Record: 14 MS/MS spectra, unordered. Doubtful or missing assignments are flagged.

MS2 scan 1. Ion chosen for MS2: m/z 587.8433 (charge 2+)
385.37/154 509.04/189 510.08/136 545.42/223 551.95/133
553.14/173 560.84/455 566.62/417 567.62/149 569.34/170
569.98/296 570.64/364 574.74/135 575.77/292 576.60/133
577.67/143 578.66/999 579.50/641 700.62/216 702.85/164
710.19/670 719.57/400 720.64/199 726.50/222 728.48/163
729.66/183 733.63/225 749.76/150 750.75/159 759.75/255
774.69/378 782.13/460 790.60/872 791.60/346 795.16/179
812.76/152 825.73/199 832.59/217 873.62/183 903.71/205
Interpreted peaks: b(4) = 385.37, y(10)++ = 509.04, y(5) = 545.42, precursor-H2O++ = 578.66, y(7) = 733.63, y(8) = 790.60, y(8) isotope = 791.60, y(9) = 903.71
Peptide call: GTIIGSTSLVAR
Chance of being right: 0.90

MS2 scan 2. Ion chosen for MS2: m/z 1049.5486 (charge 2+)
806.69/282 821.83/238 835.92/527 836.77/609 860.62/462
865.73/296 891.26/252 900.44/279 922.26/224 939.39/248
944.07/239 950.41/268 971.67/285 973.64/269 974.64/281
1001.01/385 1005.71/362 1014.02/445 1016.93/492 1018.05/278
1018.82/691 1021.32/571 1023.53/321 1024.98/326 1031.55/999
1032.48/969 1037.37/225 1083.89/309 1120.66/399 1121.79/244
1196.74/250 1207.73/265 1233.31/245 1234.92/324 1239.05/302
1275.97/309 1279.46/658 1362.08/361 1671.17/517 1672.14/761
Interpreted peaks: y(8) = 860.62, b(8) = 865.73, y(16)-H2O++ = 891.26, y(16)++ = 900.44, y(9) = 973.64, y(10) = 1120.66, y(10) isotope = 1121.79, b(11) = 1239.05, y(12) = 1362.08, y(15) = 1671.17
Peptide call: DALQPVLQLM[+15.9949]LGEEGAELR
Chance of being right: 0.90

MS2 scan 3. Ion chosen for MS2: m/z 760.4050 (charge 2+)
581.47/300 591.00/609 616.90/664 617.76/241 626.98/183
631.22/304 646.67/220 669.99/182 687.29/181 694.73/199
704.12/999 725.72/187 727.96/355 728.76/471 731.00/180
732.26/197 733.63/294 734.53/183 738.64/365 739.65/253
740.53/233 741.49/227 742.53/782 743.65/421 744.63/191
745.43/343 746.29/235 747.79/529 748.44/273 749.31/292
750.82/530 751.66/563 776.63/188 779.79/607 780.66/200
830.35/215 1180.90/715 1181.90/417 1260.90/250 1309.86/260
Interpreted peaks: b(10)++ = 581.47, y(10)++ = 591.00, b(11)++ = 631.22, y(11)-H2O++ = 646.67, y(12)++ = 704.12, y(6) = 738.64, precursor-H2O++ = 751.66, y(10) = 1180.90, y(10) isotope = 1181.90, b(11) = 1260.90, y(11) = 1309.86
Peptide call: IPEPTEDELHVLK
Chance of being right: 0.99

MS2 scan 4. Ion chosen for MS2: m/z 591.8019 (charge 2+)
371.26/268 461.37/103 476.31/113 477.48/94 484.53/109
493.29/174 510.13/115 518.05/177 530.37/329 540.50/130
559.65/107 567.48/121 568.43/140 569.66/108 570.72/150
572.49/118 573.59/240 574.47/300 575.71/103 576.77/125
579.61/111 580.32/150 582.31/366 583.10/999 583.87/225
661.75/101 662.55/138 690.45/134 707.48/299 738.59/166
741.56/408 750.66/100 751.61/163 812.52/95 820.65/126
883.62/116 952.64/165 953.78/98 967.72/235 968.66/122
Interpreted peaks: b(4) = 476.31, y(8)++ = 484.53, y(4) = 493.29, b(5)-NH3 = 572.49, precursor-H2O++ = 583.10, b(6) = 690.45, y(6) = 707.48, y(7) = 820.65, y(8) = 967.72, y(8) isotope = 968.66
Peptide call: SQFLLTGNM[+15.9949]R
Chance of being right: 0.90

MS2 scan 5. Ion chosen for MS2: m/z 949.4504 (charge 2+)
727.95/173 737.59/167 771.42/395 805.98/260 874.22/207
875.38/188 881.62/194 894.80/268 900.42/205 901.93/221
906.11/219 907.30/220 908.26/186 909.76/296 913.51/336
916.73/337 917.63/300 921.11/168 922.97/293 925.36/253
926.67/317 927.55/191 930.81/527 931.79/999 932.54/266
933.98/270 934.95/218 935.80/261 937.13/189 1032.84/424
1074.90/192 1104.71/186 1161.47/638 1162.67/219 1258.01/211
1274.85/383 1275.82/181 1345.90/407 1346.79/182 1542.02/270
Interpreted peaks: b(7) = 737.59, y(15)++ = 771.42, y(9) = 917.63, y(10) = 1032.84, y(12) = 1274.85, y(12) isotope = 1275.82, y(13) = 1345.90, y(13) isotope = 1346.79, y(15) = 1542.02
Peptide call: LQDPVALEDANNAEEGGR
Chance of being right: 0.90

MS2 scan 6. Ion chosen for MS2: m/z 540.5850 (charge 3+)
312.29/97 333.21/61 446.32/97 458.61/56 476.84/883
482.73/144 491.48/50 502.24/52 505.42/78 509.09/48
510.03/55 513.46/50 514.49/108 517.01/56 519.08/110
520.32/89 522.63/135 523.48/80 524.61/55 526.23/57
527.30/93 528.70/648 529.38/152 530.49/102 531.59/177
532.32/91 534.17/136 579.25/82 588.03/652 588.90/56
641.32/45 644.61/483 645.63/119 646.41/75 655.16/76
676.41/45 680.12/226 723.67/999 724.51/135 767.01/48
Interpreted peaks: y(2) = 312.29, b(4) = 333.21, b(5) = 446.32, y(13)+++ or b(14)+++ = 482.73, y(9)++ = 514.49, y(10)++ = 588.03, y(11)++ = 644.61, y(12)++ = 680.12, y(13)++ or b(14)++ = 723.67, y(14)++ = 767.01
Peptide call: SSSAIFENGGDKDHR
Chance of being right: 0.99

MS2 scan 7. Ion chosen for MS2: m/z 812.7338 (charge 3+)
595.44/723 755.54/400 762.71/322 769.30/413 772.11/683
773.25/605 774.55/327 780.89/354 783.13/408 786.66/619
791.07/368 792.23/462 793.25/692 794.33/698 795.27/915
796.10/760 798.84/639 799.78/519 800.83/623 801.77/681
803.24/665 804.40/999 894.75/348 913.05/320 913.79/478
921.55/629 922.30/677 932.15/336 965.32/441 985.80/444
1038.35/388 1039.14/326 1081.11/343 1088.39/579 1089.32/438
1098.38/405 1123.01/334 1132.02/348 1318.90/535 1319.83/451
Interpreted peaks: y(5) = 595.44, b(16)++ = 921.55, b(17)++ = 965.32, b(18)++ = 1038.35, b(19)++ = 1088.39, y(19)++ = 1098.38, b(20)++ = 1132.02
Peptide call: KLDQNSQPDQEFLAQVSM[+15.9949]VSR
Chance of being right: 0.90

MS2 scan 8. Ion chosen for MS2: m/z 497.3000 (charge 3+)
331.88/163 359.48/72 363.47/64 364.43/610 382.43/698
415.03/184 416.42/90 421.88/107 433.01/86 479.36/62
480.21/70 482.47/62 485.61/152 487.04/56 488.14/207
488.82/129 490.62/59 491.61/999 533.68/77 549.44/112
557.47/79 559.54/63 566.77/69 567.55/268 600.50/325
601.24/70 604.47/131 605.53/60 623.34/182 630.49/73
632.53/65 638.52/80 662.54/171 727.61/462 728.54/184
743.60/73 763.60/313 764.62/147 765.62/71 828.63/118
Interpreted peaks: b(6)++ = 331.88, y(3) = 359.48, y(7)++ = 364.43, b(7)++ = 382.43, y(8)++ = 415.03, b(8)-H2O++ = 421.88, precursor-H2O+++ = 491.61, b(5) = 549.44, b(11)-H2O++ = 557.47, y(5) = 559.54, b(12)++ = 623.34, y(6) = 630.49, y(12)-H2O++ = 632.53, b(6) = 662.54, y(7) = 727.61, y(7) isotope = 728.54, b(7) = 763.60, b(7) isotope = 764.62, y(8) = 828.63
Peptide call: HAVQLLTPASIIAR
Chance of being right: 0.99

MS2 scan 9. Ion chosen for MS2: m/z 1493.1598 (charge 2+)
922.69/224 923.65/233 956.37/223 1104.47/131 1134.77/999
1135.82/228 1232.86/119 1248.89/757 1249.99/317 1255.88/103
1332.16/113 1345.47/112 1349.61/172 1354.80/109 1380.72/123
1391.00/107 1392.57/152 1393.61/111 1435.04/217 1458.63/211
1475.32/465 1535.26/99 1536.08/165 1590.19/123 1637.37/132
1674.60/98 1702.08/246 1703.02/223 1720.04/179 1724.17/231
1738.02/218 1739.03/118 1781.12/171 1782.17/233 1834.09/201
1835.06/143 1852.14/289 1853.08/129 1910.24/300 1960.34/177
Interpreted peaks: y(10) = 922.69, y(12) = 1134.77, y(12) isotope = 1135.82, y(13) = 1248.89, y(13) isotope = 1249.99, y(26)++ = 1255.88, y(28)++ = 1392.57, y(14) = 1435.04, y(15) = 1536.08, b(17)-H2O = 1720.04, y(17) = 1724.17, b(17) = 1738.02, b(17) isotope = 1739.03, y(18) = 1781.12, y(18) isotope = 1782.17, b(18)-H2O = 1834.09, b(18) = 1852.14, b(18) isotope = 1853.08, y(19) = 1910.24
Peptide call: DSSWNGATGSIEGSTTWNPDGGLTFDGAGK
Chance of being right: 0.90

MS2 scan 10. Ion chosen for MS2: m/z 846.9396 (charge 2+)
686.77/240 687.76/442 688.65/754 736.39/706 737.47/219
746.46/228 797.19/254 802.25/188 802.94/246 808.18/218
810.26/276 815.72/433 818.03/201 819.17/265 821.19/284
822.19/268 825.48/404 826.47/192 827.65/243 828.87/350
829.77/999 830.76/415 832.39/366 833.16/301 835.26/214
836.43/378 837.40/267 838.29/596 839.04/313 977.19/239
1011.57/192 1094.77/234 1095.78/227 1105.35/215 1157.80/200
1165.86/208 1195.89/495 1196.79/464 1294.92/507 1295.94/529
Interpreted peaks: y(6) = 688.65, precursor-H2O++ = 838.29, y(9) = 1094.77, y(10) = 1195.89, y(10) isotope = 1196.79, y(11) = 1294.92
Peptide call: SPTIVTNEYAEVELK
Chance of being right: 0.75
Next best: M[+15.9949]ATPAVESGLSSRKSR - 0.10

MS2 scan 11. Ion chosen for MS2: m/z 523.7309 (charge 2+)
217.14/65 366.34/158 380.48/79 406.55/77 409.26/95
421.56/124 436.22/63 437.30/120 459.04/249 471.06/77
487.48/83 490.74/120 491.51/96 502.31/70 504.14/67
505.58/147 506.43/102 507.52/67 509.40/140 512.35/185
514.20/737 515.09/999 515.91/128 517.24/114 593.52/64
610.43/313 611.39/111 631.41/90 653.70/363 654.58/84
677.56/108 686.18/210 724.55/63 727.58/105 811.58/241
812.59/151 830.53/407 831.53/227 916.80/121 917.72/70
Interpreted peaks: b(2) = 217.14, a(4) = 409.26, b(4) = 437.30, y(5) = 509.40, precursor-H2O++ = 515.09, y(6)-NH3 = 593.52, y(6) = 610.43, y(6) isotope = 611.39, y(8) = 830.53, y(8) isotope = 831.53
Peptide call: SEGYTGYGGR
Chance of being right: 0.90

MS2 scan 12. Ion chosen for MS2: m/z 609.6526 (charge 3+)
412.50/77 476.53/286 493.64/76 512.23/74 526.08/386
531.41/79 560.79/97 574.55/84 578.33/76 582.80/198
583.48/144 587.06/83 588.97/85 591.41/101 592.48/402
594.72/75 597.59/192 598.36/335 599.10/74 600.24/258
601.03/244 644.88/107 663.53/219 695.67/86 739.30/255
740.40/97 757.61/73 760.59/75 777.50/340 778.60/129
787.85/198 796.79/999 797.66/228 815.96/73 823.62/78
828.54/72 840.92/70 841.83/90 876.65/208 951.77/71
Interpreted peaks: b(7)++ = 412.50, b(8)++ = 476.53, b(9)++ = 526.08, y(5)-H2O = 531.41, b(10)++ = 582.80, y(7) = 663.53, y(8)-NH3 = 760.59, y(8) = 777.50, y(8) isotope = 778.60, b(7) = 823.62, y(9) = 876.65, b(8) = 951.77
Peptide call: KAHLMEIQVNGGTTAEK
Chance of being right: 0.90

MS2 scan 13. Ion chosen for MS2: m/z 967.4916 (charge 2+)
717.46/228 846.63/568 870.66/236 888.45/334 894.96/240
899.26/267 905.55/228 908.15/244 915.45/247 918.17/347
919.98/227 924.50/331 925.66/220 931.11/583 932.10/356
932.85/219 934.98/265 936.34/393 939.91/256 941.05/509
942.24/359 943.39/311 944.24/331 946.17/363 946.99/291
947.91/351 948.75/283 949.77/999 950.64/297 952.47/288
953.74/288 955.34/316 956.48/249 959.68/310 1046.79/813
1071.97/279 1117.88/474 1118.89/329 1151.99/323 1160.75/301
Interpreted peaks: y(6) = 717.46, y(7) = 846.63, b(9)-H2O = 870.66, b(9) = 888.45, y(8) = 959.68, y(9) = 1046.79, y(10) = 1117.88, y(10) isotope = 1118.89
Peptide call: ALIDSTSEASLENETVVR
Chance of being right: 0.90

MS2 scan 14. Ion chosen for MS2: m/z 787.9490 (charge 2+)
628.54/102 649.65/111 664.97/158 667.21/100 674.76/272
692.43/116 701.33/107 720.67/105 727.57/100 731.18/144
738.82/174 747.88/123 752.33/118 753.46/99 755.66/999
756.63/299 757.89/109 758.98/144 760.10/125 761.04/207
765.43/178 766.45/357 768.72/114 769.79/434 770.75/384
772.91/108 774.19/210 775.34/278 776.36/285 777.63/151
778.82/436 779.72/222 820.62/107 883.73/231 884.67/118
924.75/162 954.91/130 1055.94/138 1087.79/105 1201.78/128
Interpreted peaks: b(7) = 692.43, y(7) = 755.66, y(7) isotope = 756.63, precursor-H2O++ = 778.82, b(8) = 820.62, y(8) = 883.73, y(8) isotope = 884.67, y(9) = 954.91, y(10) = 1055.94
Peptide call: VFGSETAKPGSIIIR
Chance of being right: 0.99

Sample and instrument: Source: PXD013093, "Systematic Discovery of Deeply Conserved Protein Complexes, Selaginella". Species of origin: Selaginella moellendorffii. Digestion protease: trypsin. Acquired on Orbitrap Fusion Lumos. Fragment m/z values are accurate only to about 0.5.